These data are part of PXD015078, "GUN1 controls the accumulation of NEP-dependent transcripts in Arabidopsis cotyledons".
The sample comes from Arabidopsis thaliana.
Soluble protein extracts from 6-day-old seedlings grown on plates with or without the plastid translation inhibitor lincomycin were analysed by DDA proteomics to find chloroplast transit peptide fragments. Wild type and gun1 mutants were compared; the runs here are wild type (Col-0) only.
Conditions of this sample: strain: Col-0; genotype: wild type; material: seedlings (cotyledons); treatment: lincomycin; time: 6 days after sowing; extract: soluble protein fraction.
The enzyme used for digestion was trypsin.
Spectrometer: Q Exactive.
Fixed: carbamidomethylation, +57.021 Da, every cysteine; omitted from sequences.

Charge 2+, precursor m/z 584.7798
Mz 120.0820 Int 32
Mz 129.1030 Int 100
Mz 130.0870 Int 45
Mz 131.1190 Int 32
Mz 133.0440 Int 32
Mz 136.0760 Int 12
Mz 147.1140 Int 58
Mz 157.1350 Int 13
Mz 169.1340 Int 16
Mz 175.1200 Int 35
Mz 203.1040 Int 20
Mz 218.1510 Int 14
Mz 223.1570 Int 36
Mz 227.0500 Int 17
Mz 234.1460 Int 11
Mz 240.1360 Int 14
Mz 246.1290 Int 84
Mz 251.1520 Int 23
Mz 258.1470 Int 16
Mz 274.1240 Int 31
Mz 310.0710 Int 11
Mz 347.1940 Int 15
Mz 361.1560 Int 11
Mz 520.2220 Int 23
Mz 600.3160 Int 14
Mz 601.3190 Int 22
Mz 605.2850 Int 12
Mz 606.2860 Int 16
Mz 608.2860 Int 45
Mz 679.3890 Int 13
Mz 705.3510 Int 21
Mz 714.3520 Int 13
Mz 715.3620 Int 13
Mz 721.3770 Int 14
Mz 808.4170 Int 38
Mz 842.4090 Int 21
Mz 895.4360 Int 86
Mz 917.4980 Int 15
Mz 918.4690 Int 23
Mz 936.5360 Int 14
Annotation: 133.0440: a1; 175.1200: y1; 246.1290: a2; 274.1240: b2; 361.1560: b3; 608.2860: y5; 721.3770: y6; 895.4360: y8
Candidates, best first:
* CLSSICTTAR, probability 0.99
Formula: C45H81N15O17S2; Monoisotopic mass: 1167.5376 Da; Intensity explained: 31%; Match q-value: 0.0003; From protein: Molybdopterin synthase catalytic subunit (MOCS2, O22827); Neutral mass: 1167.545 Da